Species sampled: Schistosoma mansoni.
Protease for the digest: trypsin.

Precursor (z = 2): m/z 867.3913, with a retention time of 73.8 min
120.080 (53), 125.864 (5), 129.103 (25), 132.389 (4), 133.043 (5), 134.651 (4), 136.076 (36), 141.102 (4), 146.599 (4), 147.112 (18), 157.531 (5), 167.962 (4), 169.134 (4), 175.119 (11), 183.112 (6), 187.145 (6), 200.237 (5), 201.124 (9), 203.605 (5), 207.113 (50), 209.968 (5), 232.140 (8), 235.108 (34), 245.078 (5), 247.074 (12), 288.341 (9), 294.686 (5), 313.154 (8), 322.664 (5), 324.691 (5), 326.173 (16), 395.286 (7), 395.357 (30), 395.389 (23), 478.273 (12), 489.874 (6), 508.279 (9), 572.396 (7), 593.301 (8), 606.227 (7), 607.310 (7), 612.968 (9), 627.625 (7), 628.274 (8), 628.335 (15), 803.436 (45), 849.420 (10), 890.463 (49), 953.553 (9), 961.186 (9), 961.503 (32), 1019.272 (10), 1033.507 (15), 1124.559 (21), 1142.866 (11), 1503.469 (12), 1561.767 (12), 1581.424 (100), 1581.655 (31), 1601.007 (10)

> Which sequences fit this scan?
1) SFMDEYASPLDSLMK: confident

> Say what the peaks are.
120.080 immonium F | 129.103 y1-H2O | 136.076 immonium Y | 147.112 y1 | 207.113 a2 | 235.108 b2 | 326.173 internal-PLD | 478.273 y4 | 593.301 y5 | 803.436 y7 | 890.463 y8 | 961.503 y9 | 1124.559 y10

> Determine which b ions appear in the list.
b2.

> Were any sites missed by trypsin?
None were missed.

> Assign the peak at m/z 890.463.
Ion: y8. m/z: 890.463. Corresponds to the last 8 residues (SPLDSLMK), charge 1+.

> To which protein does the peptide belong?
Mitochondrial intermembrane space import and assembly protein 40 (G4VA94), residues 110 to 124.